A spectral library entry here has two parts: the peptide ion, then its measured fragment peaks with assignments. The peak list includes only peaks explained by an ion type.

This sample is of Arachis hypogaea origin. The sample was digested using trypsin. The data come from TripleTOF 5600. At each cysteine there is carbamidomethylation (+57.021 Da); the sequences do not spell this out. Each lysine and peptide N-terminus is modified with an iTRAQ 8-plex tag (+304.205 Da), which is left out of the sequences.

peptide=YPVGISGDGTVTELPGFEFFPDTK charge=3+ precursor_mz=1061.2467
155.0827	14	int(PG)
231.0976	7	int(TE)
254.1503	5	int(PVG)
277.1185	8	int(FE)
305.2103	11	tag ion
431.1927	24	int(PGFE)
440.2785	14	a1
451.3193	11	y1
468.2743	100	b1
552.3632	29	y2
578.2602	10	int(PGFEF)
664.3937	18	b3
721.4153	20	b4
764.4436	77	y4
911.5159	13	y5
921.5389	4	b6
1058.5796	12	y6
1093.5682	7	b8
1150.5980	4	b9
1187.6285	5	y7
1233.6276	4	b10-H2O
1251.6448	9	b10
1332.7122	4	b11-H2O
1488.7618	5	y10
Probability: 99%

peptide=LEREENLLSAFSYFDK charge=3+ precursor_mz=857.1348
136.0749	69	imm(Y)
305.2088	53	tag ion
418.2952	44	b1
451.3110	90	y1
538.2957	32	b6²⁺
566.3362	48	y2
713.4099	60	y3
721.3858	40	b10-H2O²⁺
847.4637	43	b12²⁺
961.5187	27	b5
1058.5220	27	b6-NH3
1075.5546	93	b6
1110.5542	40	y6
1160.6528	68	a7
1188.6339	100	b7
1301.7457	83	b8
1370.7607	23	b9-H2O
1388.7548	93	b9
1441.8146	32	b10-H2O
1459.8060	30	b10
1675.8771	24	b12-H2O
Probability: 99%